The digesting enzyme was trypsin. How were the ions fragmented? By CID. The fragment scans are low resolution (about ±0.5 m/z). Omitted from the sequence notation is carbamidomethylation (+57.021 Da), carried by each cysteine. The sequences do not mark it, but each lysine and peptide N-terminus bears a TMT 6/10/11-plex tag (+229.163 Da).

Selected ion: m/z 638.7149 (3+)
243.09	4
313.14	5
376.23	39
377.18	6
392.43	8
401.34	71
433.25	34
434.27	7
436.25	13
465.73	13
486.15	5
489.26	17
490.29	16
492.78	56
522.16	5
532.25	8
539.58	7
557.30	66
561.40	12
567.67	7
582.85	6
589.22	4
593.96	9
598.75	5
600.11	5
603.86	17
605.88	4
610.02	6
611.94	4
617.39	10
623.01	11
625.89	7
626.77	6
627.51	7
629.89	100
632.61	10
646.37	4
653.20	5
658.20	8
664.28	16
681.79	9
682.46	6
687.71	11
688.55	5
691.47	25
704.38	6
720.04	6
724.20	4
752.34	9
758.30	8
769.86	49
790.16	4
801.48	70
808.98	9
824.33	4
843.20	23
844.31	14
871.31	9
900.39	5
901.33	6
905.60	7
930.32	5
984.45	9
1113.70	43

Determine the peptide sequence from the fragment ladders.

The 3+ precursor ion, m/z 638.7149, has neutral mass 1913.123 Da.

Stepping through the y ions from the C-terminus, beginning from water plus a proton (19.018):
y1 376.23: +357.21 = K(+229.16)
y2 489.26: +113.03 = L/I
y3 617.39: +128.13 = Q
y4 704.38: +86.99 = S
y5 801.48: +97.10 = P
Between the last y ion and the whole peptide (MH+): 1112.65 = a gap that this step does not resolve

The b series is read from the N-terminus and starts from a proton (1.007):
b? 758.30: +757.29 = a gap that this step does not resolve
b? 984.45: +226.15 = perhaps E + P, or L/I + L/I (order unknown)
b? 1113.70: +129.25 = E

Result: [gap 757.29][gap 226.15]EPSQLK, incomplete where a mass is shown. Mass does not tell L from I, so L stands for either.

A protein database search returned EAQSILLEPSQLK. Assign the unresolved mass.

(tmt)-EAQSI weighs 757.417, for the gap of 757.29.
LL weighs 226.168, for the gap of 226.15.
Its calculated mass is 1913.124 Da, and the precursor gives 1913.123.

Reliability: 99%
Explained peaks: 376.23 (y1 +K), 489.26 (y2 +L), 617.39 (y3 +Q), 704.38 (y4 +S), 801.48 (y5 +P), 401.34 (y5^2), 465.73 (y6^2 +E), 758.30 (b5), 436.25 (b6^2 +L), 984.45 (b7 +L), 492.78 (b7^2), 1113.70 (b8 +E), 557.30 (b8^2), 605.88 (b9^2 +P), 769.86 (b12^2 +SQL), 377.18 (y1 iso1)